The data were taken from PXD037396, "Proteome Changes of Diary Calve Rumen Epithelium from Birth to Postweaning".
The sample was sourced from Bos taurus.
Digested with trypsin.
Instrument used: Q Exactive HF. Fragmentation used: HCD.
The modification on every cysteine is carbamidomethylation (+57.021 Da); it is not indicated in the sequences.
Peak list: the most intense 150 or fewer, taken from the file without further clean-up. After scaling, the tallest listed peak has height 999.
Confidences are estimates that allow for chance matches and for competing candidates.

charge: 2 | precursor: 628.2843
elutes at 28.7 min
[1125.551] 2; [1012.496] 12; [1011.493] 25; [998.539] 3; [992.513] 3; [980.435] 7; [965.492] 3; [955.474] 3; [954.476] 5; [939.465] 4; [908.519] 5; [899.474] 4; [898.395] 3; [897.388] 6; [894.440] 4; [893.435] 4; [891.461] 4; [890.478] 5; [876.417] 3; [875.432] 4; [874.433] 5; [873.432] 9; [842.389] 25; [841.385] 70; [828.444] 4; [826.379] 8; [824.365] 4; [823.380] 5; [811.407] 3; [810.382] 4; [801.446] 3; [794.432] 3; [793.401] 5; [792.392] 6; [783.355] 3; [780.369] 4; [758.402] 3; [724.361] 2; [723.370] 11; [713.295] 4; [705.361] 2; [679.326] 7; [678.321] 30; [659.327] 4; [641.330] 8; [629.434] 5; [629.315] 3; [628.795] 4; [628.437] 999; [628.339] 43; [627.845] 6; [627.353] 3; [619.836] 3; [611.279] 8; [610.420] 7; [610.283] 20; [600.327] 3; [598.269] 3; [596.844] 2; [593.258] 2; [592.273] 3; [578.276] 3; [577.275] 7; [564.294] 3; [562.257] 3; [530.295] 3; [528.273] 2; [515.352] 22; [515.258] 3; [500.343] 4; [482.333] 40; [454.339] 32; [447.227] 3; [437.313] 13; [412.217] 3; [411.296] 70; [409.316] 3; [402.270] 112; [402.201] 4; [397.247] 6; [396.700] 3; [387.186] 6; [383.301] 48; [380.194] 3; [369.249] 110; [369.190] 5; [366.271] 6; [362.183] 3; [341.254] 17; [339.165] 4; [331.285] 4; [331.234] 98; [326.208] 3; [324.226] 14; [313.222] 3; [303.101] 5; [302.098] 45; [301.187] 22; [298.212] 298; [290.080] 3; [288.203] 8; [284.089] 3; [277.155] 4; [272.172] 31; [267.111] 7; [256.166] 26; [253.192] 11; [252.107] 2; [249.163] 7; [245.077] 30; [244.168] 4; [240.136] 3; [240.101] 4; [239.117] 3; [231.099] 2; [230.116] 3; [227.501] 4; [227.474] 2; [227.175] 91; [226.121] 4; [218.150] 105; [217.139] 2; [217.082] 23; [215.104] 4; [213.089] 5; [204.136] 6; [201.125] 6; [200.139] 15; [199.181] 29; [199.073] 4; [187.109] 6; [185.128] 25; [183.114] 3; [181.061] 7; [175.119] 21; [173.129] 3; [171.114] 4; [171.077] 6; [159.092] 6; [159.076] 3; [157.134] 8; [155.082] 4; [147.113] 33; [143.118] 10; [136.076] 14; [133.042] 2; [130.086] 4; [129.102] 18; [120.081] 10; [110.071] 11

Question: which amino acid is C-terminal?
Arginine (R).

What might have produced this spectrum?
DEGIYTCELR
Conf.: near certain, 99%
Close rivals: none close

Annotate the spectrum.
175.119 y1, 288.203 y2, 577.275 y4, 678.321 y5, 841.385 y6, 954.476 y7, 1011.493 y8, 245.077 b2, 302.098 b3, 823.380 y6-H2O, 824.365 y6-NH3, 562.257 y9-NH3^2, 284.089 b3-H2O, 217.082 a2, 133.042 immonium C(cam), 136.076 immonium Y, 303.101 b3 isotope, 578.276 y4 isotope, 679.326 y5 isotope, 842.389 y6 isotope, 955.474 y7 isotope, 1012.496 y8 isotope

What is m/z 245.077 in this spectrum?
The ion b2 accounts for m/z 245.077: the first 2 residues (DE), charge 1+.

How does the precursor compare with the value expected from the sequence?
Theoretical m/z 628.2848; mass error -0.8 ppm.